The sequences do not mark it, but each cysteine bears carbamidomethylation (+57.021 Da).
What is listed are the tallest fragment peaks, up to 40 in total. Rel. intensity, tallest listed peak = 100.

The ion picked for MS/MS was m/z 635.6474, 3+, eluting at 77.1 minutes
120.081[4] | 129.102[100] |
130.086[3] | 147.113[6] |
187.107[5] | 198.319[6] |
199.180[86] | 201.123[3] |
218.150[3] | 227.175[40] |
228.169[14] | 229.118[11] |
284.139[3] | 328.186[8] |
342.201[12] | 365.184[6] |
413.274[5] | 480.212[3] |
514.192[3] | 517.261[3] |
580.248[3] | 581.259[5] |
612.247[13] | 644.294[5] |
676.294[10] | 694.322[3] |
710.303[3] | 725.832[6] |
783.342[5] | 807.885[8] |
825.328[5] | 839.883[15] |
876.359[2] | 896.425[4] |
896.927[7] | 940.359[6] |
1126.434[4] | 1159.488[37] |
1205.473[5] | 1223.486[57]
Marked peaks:
mz,ion
129.102,y1-18
130.086,y1-17
147.113,y1
199.180,a2
201.123,y2-17
218.150,y2
227.175,b2
228.169,int VK
229.118,int LD
284.139,int PW
328.186,int LDV
342.201,int LLD
365.184,y3
480.212,y4
514.192,int PWDD
517.261,y5-64
580.248,y10-64(2+)
581.259,y5
612.247,y10(2+)
644.294,y11-64(2+)
676.294,y11(2+)
710.303,y6
725.832,y12(2+)
783.342,y13(2+)
807.885,y14-64(2+)
825.328,y7
839.883,y14(2+)
876.359,y8-64
896.425,y15(2+)
896.927,y15(2+) M+1
940.359,y8
1126.434,y9
1159.488,y10-64
1205.473,y10-18
1223.486,y10
Candidate: ILLDVKPWDDETDM(+15.99)AK
Probability: 99%
Other contenders: none
Chemical formula: C84H133N19O29S; Monoisotopic mass: 1903.9237 Da; Bond coverage: 15 of 15; Protein match: Elongation factor 1-beta (EEF1B2, P24534); Organism: Homo sapiens; Precursor neutral mass: 1903.920 Da

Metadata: Taxon: Homo sapiens. The fragments were produced by HCD.